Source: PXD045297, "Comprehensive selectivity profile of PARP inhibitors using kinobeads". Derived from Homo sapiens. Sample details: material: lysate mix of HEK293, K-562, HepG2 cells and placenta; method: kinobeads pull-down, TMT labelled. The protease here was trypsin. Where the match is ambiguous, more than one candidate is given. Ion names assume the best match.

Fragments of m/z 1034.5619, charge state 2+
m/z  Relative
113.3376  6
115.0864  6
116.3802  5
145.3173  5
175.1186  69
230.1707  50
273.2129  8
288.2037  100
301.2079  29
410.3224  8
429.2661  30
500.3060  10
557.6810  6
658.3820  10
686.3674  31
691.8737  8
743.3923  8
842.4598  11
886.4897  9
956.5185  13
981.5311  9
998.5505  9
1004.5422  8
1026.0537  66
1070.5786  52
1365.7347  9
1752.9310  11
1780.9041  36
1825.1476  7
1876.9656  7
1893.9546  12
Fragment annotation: 175.1186 y1 | 230.1707 cleaved tag | 273.2129 a1 | 288.2037 y2 | 301.2079 b1 | 429.2661 b2 | 500.3060 b3 | 658.3820 y5 | 686.3674 b5 | 691.8737 y12++ | 743.3923 b6 | 842.4598 b7 | 886.4897 y7 | 981.5311 b8-NH3 | 998.5505 b8 | 1026.0537 precursor-NH3++ | 1070.5786 y9 | 1365.7347 y12-NH3 | 1752.9310 a15 | 1780.9041 b15 | 1876.9656 b16-NH3
Match: (+229.16)-AQAGEGVRPSPMQLELR - secure, 99%
Elemental formula: C85[13C]4H151N26[15N]O27S; Calculated mass: 2067.1098 Da; Cleavages seen: 11 of 16; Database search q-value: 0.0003; Order taken from the database: G4-E5, P9-S10, P11-M12, Q13-E15